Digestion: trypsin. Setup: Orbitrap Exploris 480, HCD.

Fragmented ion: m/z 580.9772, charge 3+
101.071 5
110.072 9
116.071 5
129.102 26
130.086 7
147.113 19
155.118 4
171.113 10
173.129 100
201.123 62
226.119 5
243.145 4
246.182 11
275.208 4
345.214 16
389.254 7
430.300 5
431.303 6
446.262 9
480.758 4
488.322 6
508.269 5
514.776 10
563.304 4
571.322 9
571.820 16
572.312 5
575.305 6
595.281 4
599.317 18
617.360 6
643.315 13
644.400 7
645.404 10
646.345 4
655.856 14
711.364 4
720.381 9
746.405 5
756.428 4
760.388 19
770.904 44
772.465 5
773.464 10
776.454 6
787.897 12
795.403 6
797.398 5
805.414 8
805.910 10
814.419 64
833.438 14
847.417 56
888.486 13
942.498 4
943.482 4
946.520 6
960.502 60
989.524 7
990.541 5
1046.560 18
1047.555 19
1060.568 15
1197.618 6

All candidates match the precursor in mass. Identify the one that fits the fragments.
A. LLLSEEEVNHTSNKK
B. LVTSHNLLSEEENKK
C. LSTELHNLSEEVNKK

Best fit: C
b and y ions that find a matching peak: 4 for A, 4 for B and 17 for C.

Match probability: 0.99
Interpreted peaks: H immonium at 110.072 | y1-H2O at 129.102 | y1-NH3 at 130.086 | y1 at 147.113 | a2 at 173.129 | b2 at 201.123 | int(NK) at 243.145 | y2 at 275.208 | y3 at 389.254 | y4 at 488.322 | precursor-NH3+++ at 575.305 | y10++ at 599.317 | y5 at 617.360 | y11++ at 655.856 | y12-H2O++ at 711.364 | y12++ at 720.381 | y6 at 746.405 | y13++ at 770.904 | b7 at 795.403 | y14-H2O++ at 805.414 | y14-NH3++ at 805.910 | y14++ at 814.419 | y7 at 833.438 | y8 at 946.520 | y9 at 1060.568 | y10 at 1197.618